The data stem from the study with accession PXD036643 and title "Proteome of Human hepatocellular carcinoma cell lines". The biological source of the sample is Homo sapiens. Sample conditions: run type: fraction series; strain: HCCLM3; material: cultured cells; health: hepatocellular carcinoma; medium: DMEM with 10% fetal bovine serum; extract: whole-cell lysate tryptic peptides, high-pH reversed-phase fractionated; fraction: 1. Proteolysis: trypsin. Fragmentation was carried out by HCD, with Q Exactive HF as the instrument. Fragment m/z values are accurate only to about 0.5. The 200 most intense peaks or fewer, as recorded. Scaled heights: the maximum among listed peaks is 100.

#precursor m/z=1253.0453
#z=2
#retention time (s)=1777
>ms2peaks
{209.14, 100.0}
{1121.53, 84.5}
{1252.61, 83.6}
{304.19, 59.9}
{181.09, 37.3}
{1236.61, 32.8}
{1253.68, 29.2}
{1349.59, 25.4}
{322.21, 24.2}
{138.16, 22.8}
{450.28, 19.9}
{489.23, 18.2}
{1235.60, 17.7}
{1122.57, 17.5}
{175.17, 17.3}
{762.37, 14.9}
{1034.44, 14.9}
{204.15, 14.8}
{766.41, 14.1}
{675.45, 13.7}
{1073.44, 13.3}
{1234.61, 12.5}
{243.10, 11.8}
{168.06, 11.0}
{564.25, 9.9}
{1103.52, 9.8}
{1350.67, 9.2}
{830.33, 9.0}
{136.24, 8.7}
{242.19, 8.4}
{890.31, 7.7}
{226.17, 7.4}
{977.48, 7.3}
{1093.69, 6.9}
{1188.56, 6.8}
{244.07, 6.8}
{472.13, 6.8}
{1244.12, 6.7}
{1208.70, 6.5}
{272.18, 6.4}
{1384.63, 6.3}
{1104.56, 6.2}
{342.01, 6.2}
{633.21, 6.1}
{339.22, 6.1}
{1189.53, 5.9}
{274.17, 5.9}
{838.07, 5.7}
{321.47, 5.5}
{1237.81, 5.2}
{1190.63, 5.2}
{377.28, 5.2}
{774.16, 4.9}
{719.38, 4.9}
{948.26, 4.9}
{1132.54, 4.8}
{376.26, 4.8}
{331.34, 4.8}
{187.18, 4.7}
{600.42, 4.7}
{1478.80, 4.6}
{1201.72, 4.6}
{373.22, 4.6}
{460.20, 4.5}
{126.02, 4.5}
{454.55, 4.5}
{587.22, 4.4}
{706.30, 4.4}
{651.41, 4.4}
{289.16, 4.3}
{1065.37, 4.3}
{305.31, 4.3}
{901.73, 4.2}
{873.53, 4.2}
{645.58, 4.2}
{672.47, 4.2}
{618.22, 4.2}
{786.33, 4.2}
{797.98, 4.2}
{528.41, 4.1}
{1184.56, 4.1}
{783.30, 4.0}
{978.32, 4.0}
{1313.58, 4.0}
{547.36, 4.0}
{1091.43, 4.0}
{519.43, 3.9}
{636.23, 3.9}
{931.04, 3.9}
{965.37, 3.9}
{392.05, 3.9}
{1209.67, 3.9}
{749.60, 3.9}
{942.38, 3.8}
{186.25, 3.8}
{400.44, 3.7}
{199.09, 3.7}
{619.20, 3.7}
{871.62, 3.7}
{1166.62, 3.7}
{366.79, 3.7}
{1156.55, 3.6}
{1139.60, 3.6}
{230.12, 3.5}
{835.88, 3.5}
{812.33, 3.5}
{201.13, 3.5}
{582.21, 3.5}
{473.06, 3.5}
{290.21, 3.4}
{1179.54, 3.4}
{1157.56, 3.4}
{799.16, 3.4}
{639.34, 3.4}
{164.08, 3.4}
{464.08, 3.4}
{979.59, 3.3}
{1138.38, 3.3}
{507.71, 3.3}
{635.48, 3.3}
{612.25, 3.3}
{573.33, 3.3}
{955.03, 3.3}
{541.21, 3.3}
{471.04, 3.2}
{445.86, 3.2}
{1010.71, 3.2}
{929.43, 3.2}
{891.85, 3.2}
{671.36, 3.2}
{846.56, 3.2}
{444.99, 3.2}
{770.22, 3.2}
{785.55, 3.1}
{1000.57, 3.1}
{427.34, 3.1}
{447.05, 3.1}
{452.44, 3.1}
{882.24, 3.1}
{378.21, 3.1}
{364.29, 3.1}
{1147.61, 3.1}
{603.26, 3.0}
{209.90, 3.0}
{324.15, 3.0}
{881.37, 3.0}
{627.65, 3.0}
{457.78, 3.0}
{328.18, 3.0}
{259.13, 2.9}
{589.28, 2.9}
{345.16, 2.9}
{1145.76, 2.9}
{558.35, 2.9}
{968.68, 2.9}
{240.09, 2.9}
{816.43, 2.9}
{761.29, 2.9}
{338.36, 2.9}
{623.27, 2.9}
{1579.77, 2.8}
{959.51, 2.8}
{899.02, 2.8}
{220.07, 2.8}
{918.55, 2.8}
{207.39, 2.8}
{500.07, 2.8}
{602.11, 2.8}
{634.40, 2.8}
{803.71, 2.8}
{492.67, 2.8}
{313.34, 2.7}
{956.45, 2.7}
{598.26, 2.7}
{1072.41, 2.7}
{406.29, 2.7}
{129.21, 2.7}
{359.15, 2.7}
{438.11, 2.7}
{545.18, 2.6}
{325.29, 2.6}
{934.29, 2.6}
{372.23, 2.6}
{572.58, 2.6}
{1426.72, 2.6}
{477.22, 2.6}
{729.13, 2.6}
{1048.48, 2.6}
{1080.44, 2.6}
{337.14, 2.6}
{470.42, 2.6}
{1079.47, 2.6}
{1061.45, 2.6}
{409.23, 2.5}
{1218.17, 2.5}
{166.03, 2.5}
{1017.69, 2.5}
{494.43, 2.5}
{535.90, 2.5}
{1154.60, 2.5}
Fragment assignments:
m/z 175.17: y1 +R
m/z 289.16: y2 +N
m/z 376.26: y3 +S
m/z 489.23: y4 +L
m/z 762.37: y7 +SGE
m/z 977.48: y9 +SQ
m/z 1034.44: y10 +G
m/z 1121.53: y11 +S
m/z 1236.61: y12 +D
m/z 1349.59: y13 +L
m/z 1579.77: y15 +TE
m/z 209.14: b2 +HA
m/z 322.21: b3 +L
m/z 450.28: b4 +Q
m/z 564.25: b5 +N
m/z 651.41: b6 +S
m/z 766.41: b7 +D
m/z 1156.55: b10 +C(cam)TE
m/z 1384.63: b12 +LD
m/z 272.18: y2-NH3
m/z 359.15: y3-NH3
m/z 959.51: y9-H2O
m/z 1103.52: y11-H2O
m/z 304.19: b3-H2O
m/z 547.36: b5-NH3
m/z 181.09: a2
m/z 675.45: y6 or y13 2+
m/z 978.32: y9 iso1
m/z 1122.57: y11 iso1
m/z 1350.67: y13 iso1
Interpretation: HALQNSDC(cam)TELDSGSQSGELSNR
Estimated confidence: 0.99
Not ruled out: -
Elemental formula: C97H157N33O43S | Precursor error: -2.9 ppm | Bond coverage: 17 of 22 | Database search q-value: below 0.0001 | From protein: Isoform 2 of Caspase recruitment domain-containing protein 19 (CARD19, Q96LW7-2) | Location: 99-121 | Precursor neutral mass: 2504.076 Da | Order taken from the database: H1-A2, T9-E10, S15-Q16, S17-E19